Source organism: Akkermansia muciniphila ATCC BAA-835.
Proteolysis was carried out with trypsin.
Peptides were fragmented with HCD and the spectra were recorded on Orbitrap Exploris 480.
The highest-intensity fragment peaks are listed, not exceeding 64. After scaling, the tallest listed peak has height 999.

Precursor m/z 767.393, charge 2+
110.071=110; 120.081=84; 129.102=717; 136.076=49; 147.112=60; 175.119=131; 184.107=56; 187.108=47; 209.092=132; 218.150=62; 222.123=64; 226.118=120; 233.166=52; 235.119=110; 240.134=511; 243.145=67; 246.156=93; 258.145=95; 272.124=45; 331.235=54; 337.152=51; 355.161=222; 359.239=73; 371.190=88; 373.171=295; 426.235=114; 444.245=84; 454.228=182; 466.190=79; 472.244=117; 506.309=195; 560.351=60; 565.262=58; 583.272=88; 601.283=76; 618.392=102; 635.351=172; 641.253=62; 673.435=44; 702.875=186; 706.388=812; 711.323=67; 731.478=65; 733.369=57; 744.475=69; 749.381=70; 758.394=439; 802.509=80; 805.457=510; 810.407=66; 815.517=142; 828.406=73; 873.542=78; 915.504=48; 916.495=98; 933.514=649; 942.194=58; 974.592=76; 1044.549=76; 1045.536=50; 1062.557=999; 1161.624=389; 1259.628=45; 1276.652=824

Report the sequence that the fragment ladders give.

Precursor neutral mass is 1532.771 Da (m/z 767.393, charge state 2+).

Take water plus a proton (19.018) as the start and read the y series from the C-terminus:
y1 175.119: +156.101 = R
y2 246.156: +71.037 = A
y3 359.239: +113.083 = L/I
y4 506.309: +147.070 = F
y5 635.351: +129.042 = E
y6 706.388: +71.037 = A
y7 805.457: +99.069 = V
y8 933.514: +128.057 = Q
y9 1062.557: +129.043 = E
y10 1161.624: +99.067 = V
y11 1276.652: +115.028 = D
Final y -> MH+: 257.13 = a gap that may be A + W, or E + K (this step gives no order)

b series, read from the N-terminus, starting from a proton (1.007):
b2 258.145: +257.138 = a gap that may be E + K, or R + T (this step gives no order)
b3 373.171: +115.026 = D
b4 472.244: +99.073 = V
b5 601.283: +129.039 = E
b7 828.406: +227.123 = a gap that may be A + R, or L/I + N, or Q + V (this step gives no order)

Putting the steps together: [257.138 Da]DVEQVAEFLAR. This is not a full sequence. Read L as L or I.

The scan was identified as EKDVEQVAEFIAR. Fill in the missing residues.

The gap of 257.138 is EK, calculated 257.138.
Calculated mass 1532.783 Da; observed 1532.771 Da.

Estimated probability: 90%
Identified fragments: y9 = 1062.557 | y11 = 1276.652 | y6 = 706.388 | y8 = 933.514 | b2-H2O = 240.134 | y7 = 805.457 | p-H2O^2+ = 758.394 | y10 = 1161.624 | b3 = 373.171 | b3-H2O = 355.161 | y4 = 506.309 | y12^2+ = 702.875 | b4-H2O = 454.228 | y5 = 635.351 | y1 = 175.119 | b4 = 472.244 | y8-NH3 = 916.495 | b2 = 258.145 | y2 = 246.156 | b5-H2O = 583.272 | immonium F = 120.081 | a4 = 444.245 | y9-H2O = 1044.549 | b5 = 601.283 | y3 = 359.239 | b7 = 828.406 | b6-H2O = 711.323 | y9-NH3 = 1045.536 | y8-H2O = 915.504 | y11-NH3 = 1259.628